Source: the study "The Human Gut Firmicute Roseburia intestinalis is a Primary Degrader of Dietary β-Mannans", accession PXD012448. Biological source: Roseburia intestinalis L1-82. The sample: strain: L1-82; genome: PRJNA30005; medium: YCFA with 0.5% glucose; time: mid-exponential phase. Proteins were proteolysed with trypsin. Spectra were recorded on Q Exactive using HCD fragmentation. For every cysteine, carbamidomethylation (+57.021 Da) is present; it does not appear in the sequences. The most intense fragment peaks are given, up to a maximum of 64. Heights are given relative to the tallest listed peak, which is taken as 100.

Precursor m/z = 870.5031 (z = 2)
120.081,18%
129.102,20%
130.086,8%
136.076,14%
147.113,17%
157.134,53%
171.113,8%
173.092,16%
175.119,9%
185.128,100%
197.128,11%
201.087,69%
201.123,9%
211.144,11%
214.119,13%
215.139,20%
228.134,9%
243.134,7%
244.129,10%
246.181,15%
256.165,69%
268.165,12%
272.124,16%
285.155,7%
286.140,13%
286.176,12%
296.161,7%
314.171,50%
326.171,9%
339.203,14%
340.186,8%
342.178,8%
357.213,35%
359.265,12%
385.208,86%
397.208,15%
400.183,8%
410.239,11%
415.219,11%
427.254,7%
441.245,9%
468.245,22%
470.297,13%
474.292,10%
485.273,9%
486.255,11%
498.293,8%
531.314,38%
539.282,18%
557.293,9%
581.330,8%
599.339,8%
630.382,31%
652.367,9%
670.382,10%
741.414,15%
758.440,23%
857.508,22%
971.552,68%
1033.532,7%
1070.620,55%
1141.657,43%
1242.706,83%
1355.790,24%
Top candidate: ALAEITAVNVQVGDIVK (prob. 99%)
Mods: none
Monoisotopic mass: 1738.9829 Da
Matched intensity: 85%
Protein's organism: Roseburia intestinalis
Fragment matches:
147.113,y1+ +K
246.181,y2+ +V
359.265,y3+ +I
474.292,y4+ +D
531.314,y5+ +G
630.382,y6+ +V
758.440,y7+ +Q
857.508,y8+ +V
971.552,y9+ +N
1070.620,y10+ +V
1141.657,y11+ +A
1242.706,y12+ +T
1355.790,y13+ +I
185.128,b2+ +AL
256.165,b3+ +A
385.208,b4+ +E
498.293,b5+ +I
599.339,b6+ +T
670.382,b7+ +A
129.102,y1-H2O+
130.086,y1-NH3+
741.414,y7-NH3+
581.330,b6-H2O+
652.367,b7-H2O+
157.134,a2+
357.213,a4+
470.297,a5+
171.113,AV internal
173.092,TA internal
197.128,IT-H2O internal
201.087,AE internal
214.119,VN internal
215.139,IT internal
228.134,VQ internal
243.134,EI internal
268.165,ITA-H2O internal
272.124,VGD internal
285.155,AVN internal
286.140,GDI internal
286.176,ITA internal
296.161,LAE-H2O internal
314.171,LAE internal
342.178,NVQ internal
400.183,QVGD internal
415.219,AEIT internal
427.254,LAEI internal
441.245,VNVQ internal